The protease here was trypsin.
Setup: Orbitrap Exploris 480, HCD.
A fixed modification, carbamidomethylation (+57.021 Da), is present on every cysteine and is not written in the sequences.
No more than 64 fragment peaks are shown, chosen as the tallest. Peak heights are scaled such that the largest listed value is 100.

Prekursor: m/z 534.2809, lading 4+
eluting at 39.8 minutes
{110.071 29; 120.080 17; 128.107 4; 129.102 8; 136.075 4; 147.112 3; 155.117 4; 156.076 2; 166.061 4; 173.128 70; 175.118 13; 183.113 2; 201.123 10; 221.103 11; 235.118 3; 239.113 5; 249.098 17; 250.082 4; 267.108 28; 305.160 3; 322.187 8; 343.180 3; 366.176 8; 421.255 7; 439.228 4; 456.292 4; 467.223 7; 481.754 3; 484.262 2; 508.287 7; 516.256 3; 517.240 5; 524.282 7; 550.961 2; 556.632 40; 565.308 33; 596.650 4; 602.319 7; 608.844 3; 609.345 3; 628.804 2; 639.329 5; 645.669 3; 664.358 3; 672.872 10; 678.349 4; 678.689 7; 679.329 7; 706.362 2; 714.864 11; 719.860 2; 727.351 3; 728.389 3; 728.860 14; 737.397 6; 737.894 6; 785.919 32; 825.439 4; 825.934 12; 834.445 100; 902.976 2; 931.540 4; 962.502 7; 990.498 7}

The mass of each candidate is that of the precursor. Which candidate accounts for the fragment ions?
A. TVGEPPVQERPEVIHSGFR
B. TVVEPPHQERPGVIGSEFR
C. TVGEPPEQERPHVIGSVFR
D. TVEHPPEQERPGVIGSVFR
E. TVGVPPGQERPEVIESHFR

Option: D; peptide: TVEHPPEQERPGVIGSVFR. Matched fragment ions of the b and y series: 6 for A, 4 for B, 11 for C, 20 for D and 4 for E.

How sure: 99%
Interpreted peaks:
immonium H	110.071
immonium F	120.080
a2	173.128
y1	175.118
b2-18	183.113
b2	201.123
int(HP)	235.118
int(EH-28)	239.113
int(EH-18)	249.098
int(EH)	267.108
y2-17	305.160
y2	322.187
int(VEH)	366.176
y3	421.255
a4	439.228
b4	467.223
y4	508.287
y14^3	524.282
y15^3	556.632
y5	565.308
y16^3	602.319
y11^2	608.844
y11^2 iso1	609.345
y12-17^2	664.358
y12^2	672.872
y18^3	678.349
y18^3 iso1	678.689
b12^2	679.329
b13-18^2	719.860
y13-18^2	728.389
b13^2	728.860
y13^2	737.397
y13^2 iso1	737.894
y14^2	785.919
y15-18^2	825.439
y15-17^2	825.934
y15^2	834.445
y16^2	902.976
y9	931.540